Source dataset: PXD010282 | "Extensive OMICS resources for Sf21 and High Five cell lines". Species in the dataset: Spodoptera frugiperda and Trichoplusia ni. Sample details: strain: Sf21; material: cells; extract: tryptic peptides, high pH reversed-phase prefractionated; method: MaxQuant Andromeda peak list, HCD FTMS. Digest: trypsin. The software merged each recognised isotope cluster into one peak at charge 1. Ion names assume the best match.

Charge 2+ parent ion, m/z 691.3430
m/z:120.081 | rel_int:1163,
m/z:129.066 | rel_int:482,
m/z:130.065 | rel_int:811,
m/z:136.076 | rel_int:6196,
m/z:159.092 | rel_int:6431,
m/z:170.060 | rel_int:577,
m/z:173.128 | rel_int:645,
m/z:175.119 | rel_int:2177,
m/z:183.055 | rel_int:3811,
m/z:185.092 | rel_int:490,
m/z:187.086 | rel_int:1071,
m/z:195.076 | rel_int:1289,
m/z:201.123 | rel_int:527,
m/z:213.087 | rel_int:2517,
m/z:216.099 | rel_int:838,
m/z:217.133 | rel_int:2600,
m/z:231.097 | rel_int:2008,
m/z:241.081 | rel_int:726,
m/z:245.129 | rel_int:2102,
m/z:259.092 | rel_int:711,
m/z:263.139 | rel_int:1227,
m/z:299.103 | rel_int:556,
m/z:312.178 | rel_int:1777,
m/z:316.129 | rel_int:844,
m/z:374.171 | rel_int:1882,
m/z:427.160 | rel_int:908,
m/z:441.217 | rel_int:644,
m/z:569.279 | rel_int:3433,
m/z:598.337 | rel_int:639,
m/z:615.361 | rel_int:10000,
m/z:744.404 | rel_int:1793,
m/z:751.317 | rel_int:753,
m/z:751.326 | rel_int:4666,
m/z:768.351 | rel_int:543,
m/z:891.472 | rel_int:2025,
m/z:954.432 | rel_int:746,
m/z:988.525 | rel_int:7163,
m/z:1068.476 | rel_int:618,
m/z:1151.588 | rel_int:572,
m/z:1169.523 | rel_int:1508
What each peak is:
615.361  y5
988.525  y8
136.076  Y immonium
217.133  internal PF-CO
213.087  b2-H2O
175.119  y1
245.129  internal PF
891.472  y7
231.097  b2
374.171  internal PFE
744.404  y6
120.081  F immonium
598.337  y5-NH3
1151.588  y9
Candidate peptides:
  ETYPFEPPFVR	0.99
Molecular formula: C67H92N14O18 | Calculated monoisotopic mass: 1380.6714 Da | Mass error: +0.0 ppm | Intensity explained: 54% | Bonds covered: 6 of 10 | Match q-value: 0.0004 | Neutral mass: 1380.671 Da